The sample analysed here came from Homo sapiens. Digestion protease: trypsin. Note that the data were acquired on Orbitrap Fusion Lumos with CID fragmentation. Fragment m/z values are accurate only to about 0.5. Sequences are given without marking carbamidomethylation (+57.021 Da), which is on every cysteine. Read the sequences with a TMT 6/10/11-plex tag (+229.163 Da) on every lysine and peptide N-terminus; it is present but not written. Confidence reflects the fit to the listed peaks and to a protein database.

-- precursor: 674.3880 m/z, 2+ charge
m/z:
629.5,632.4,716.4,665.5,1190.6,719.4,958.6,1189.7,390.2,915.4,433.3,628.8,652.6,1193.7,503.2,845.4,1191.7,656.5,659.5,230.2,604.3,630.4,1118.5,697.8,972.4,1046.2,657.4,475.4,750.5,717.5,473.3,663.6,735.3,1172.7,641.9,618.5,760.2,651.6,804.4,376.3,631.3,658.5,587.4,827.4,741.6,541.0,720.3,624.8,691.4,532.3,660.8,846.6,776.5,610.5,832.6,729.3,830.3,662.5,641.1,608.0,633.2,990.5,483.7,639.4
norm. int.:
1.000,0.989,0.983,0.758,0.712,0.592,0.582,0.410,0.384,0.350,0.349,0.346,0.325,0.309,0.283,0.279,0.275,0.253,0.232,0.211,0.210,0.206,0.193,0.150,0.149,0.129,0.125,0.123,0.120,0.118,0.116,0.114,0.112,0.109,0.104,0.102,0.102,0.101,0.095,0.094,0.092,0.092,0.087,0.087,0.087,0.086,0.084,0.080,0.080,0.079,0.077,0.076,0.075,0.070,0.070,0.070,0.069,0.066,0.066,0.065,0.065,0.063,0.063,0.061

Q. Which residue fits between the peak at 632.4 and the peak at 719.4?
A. Observed difference: 87.0. Matching residue: serine (S). Residue mass: 87.0.

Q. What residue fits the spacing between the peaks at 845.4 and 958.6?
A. That is a gap of 113.2, so it matches leucine or isoleucine (L/I) (residue mass 113.1).

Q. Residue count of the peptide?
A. It has 8 residues.

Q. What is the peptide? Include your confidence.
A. CLESPVGK, 99%

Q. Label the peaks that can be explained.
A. y1 376.3 | b1 390.2 | y2 433.3 | a2 475.4 | b2 503.2 | y3 532.3 | a3 604.3 | y4 629.5 | y4 isotope 630.4 | b3 632.4 | b3 isotope 633.2 | p-H2O++ 665.5 | a4 691.4 | y5 716.4 | y5 isotope 717.5 | b4 719.4 | b4 isotope 720.3 | y6 845.4 | b6 915.4 | y7 958.6 | b7 972.4

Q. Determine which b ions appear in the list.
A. b1, b2, b3, b4, b6 and b7.

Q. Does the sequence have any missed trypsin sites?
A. Missed cleavages: none.

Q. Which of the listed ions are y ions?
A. y1, y2, y3, y4, y5, y6 and y7.

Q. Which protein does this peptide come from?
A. Isoform 2 of Casein kinase I isoform alpha (CSNK1A1, P48729-2), residues 153 to 160.